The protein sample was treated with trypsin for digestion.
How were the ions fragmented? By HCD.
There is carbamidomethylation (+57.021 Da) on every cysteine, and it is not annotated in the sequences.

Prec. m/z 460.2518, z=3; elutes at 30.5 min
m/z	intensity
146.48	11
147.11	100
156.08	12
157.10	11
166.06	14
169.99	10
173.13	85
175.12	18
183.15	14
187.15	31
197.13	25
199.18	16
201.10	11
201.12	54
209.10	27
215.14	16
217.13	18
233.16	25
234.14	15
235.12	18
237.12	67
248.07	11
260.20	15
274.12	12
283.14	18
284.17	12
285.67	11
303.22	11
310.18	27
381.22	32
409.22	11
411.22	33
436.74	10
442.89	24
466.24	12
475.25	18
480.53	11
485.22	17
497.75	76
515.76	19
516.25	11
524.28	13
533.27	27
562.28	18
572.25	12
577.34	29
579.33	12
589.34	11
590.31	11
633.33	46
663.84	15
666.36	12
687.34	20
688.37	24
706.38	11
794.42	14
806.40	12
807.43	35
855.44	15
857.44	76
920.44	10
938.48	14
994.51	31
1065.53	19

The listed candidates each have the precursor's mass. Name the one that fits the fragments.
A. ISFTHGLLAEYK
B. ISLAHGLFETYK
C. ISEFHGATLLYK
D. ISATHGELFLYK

Result: B, ISLAHGLFETYK.

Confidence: secure
Fragment ions: y1 at 147.11, a2 at 173.13, b2 at 201.12, internal-AH at 209.10, y2 at 310.18, internal-SLAH at 409.22, y3 at 411.22, y8²⁺ at 497.75, y9²⁺ at 533.27, b6 at 579.33, y11²⁺ at 633.33, y5 at 687.34, y7 at 857.44, y8 at 994.51, y9 at 1065.53